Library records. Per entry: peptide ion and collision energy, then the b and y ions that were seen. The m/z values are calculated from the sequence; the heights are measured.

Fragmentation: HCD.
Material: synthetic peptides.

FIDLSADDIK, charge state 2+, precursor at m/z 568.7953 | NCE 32
* 147.113 <7> <y1>
* 260.197 <20> <y2>
* 261.160 <20> <b2>
* 375.224 <9> <y3>
* 376.187 <30> <b3>
* 490.251 <7> <y4>
* 561.288 <11> <y5>
* 648.320 <35> <y6>
* 761.404 <24> <y7>
* 876.431 <100> <y8>
* 989.515 <9> <y9>

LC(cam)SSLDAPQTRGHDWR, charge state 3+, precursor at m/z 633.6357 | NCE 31
* 175.119 <6> <y1>
* 274.122 <25> <b2>
* 361.154 <4> <b3>
* 361.198 <98> <y2>
* 576.786 <9> <y9 2+>
* 612.305 <56> <y10 2+>
* 669.819 <26> <y11 2+>
* 670.306 <23> <y5>
* 726.361 <12> <y12 2+>
* 769.877 <29> <y13 2+>
* 813.393 <100> <y14 2+>
* 893.408 <19> <y15 2+>

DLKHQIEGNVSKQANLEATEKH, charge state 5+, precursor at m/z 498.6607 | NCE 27
* 156.077 <100> <y1>
* 229.118 <9> <b2>
* 257.635 <16> <y4 2+>
* 284.172 <9> <y2>
* 293.153 <42> <y5 2+>
* 311.669 <13> <b5 2+>
* 357.674 <9> <y6 2+>
* 368.211 <10> <b6 2+>
* 407.879 <4> <b11 3+>
* 413.214 <16> <y3>
* 414.217 <22> <y7 2+>
* 432.732 <16> <b7 2+>
* 461.243 <9> <b8 2+>
* 485.591 <6> <y13 3+>
* 493.263 <12> <b13 3+>
* 494.272 <23> <b4>
* 506.757 <10> <y9 2+>
* 514.262 <57> <y4>
* 516.943 <25> <b14 3+>
* 518.265 <45> <b9 2+>
* 542.613 <14> <y15 3+>
* 554.957 <58> <b15 3+>
* 567.799 <36> <b10 2+>
* 570.786 <17> <y10 2+>
* 585.299 <93> <y5>
* 585.627 <12> <y16 3+>
* 592.651 <29> <b16 3+>
* 611.315 <30> <b11 2+>
* 622.331 <13> <b5>
* 623.322 <14> <y17 3+>
* 634.833 <10> <y11 2+>
* 635.666 <17> <b17 3+>
* 675.362 <7> <b12 2+>
* 678.349 <12> <y12 2+>
* 714.342 <26> <y6>
* 774.910 <13> <b14 2+>
* 831.932 <29> <b15 2+>
* 1134.590 <4> <b10>

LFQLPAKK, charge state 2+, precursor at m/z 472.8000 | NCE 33
* 147.113 <95> <y1>
* 261.160 <40> <b2>
* 275.208 <15> <y2>
* 389.218 <17> <b3>
* 416.258 <17> <y7 2+>
* 443.298 <100> <y4>
* 556.382 <38> <y5>
* 684.440 <43> <y6>
* 798.487 <8> <b7>
* 831.509 <30> <y7>

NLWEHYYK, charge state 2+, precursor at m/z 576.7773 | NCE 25
* 147.113 <9> <y1>
* 228.134 <35> <b2>
* 310.176 <9> <y2>
* 414.214 <10> <b3>
* 463.214 <18> <y6 2+>
* 473.239 <9> <y3>
* 519.756 <24> <y7 2+>
* 543.256 <4> <b4>
* 610.298 <15> <y4>
* 680.315 <4> <b5>
* 739.341 <30> <y5>
* 843.378 <7> <b6>
* 925.420 <100> <y6>
* 1006.442 <7> <b7>
* 1038.504 <2> <y7>

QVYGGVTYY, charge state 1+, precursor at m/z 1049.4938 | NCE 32
* 182.081 <7> <y1>
* 228.134 <100> <b2>
* 345.145 <44> <y2>
* 391.198 <49> <b3>
* 446.192 <16> <y3>
* 505.241 <75> <b5>
* 604.309 <37> <b6>
* 705.357 <19> <b7>
* 868.420 <11> <b8>

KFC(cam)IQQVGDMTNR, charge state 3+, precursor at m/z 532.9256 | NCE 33
* 175.119 <33> <y1>
* 276.171 <5> <b2>
* 289.162 <6> <y2>
* 339.176 <16> <b5 2+>
* 390.210 <21> <y3>
* 403.205 <6> <b6 2+>
* 436.201 <12> <b3>
* 521.250 <38> <y4>
* 549.285 <27> <b4>
* 636.277 <16> <y5>
* 654.807 <12> <b11 2+>
* 677.344 <25> <b5>
* 693.298 <100> <y6>
* 792.367 <18> <y7>
* 805.403 <20> <b6>
* 920.425 <3> <y8>

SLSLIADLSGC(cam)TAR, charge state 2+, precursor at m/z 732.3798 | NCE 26
* 175.119 <3> <y1>
* 201.123 <16> <b2>
* 246.156 <3> <y2>
* 288.155 <14> <b3>
* 347.204 <2> <y3>
* 401.239 <22> <b4>
* 507.234 <4> <y4>
* 514.324 <12> <b5>
* 532.264 <3> <y10 2+>
* 564.256 <27> <y5>
* 585.361 <4> <b6>
* 588.806 <3> <y11 2+>
* 632.322 <4> <y12 2+>
* 651.288 <35> <y6>
* 700.388 <7> <b7>
* 764.372 <17> <y7>
* 813.472 <3> <b8>
* 879.399 <40> <y8>
* 900.504 <2> <b9>
* 950.436 <100> <y9>
* 1063.520 <40> <y10>
* 1176.604 <5> <y11>
* 1263.636 <10> <y12>

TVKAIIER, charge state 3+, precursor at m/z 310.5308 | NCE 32
* 175.119 <85> <y1>
* 201.123 <9> <b2>
* 209.126 <3> <y3 2+>
* 304.162 <100> <y2>
* 329.218 <6> <b3>
* 365.235 <5> <y6 2+>
* 400.255 <29> <b4>
* 417.246 <72> <y3>
* 513.340 <6> <b5>
* 530.330 <27> <y4>
* 601.367 <72> <y5>
* 729.462 <7> <y6>

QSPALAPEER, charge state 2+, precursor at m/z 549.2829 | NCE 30
* 175.119 <8> <y1>
* 216.098 <19> <b2>
* 304.162 <16> <y2>
* 384.188 <2> <b4>
* 433.204 <1> <y3>
* 441.738 <63> <y8 2+>
* 485.254 <3> <y9 2+>
* 497.272 <1> <b5>
* 530.257 <77> <y4>
* 601.294 <72> <y5>
* 714.378 <42> <y6>
* 785.415 <21> <y7>
* 882.468 <100> <y8>
* 969.500 <5> <y9>

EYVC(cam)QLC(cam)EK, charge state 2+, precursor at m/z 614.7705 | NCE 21
* 147.113 <10> <y1>
* 276.155 <12> <y2>
* 293.113 <32> <b2>
* 392.182 <11> <b3>
* 419.183 <41> <y6 2+>
* 436.186 <42> <y3>
* 468.717 <53> <y7 2+>
* 549.270 <30> <y4>
* 550.249 <11> <y8 2+>
* 552.212 <4> <b4>
* 677.329 <38> <y5>
* 680.271 <3> <b5>
* 793.355 <5> <b6>
* 837.359 <100> <y6>
* 936.428 <47> <y7>
* 953.386 <2> <b7>
* 1082.428 <2> <b8>

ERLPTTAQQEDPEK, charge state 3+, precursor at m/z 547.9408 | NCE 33
* 147.113 <15> <y1>
* 248.648 <1> <b4 2+>
* 276.155 <6> <y2>
* 286.151 <7> <b2>
* 349.695 <3> <b6 2+>
* 373.208 <100> <y3>
* 385.214 <7> <b7 2+>
* 399.235 <21> <b3>
* 437.201 <3> <y7 2+>
* 449.243 <4> <b8 2+>
* 472.720 <2> <y8 2+>
* 488.235 <19> <y4>
* 496.288 <1> <b4>
* 513.272 <3> <b9 2+>
* 597.336 <26> <b5>
* 617.278 <33> <y5>
* 698.383 <46> <b6>
* 745.336 <43> <y6>
* 769.420 <40> <b7>
* 873.395 <22> <y7>
* 897.479 <13> <b8>
* 944.432 <11> <y8>
* 1025.537 <1> <b9>
* 1045.480 <2> <y9>

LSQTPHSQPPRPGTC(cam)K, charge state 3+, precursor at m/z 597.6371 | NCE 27
* 147.113 <6> <y1>
* 201.123 <4> <b2>
* 329.182 <6> <b3>
* 430.230 <12> <b4>
* 456.740 <7> <y8 2+>
* 632.814 <16> <y11 2+>
* 681.341 <100> <y12 2+>
* 731.865 <24> <y13 2+>
* 795.894 <12> <y14 2+>
* 822.899 <9> <b15 2+>
* 839.410 <19> <y15 2+>
* 912.472 <9> <y8>

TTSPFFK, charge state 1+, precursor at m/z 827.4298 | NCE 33
* 147.113 <10> <y1>
* 294.181 <56> <y2>
* 387.187 <3> <b4>
* 441.250 <16> <y3>
* 534.256 <7> <b5>
* 538.302 <100> <y4>
* 625.334 <27> <y5>
* 681.324 <4> <b6>
* 726.382 <5> <y6>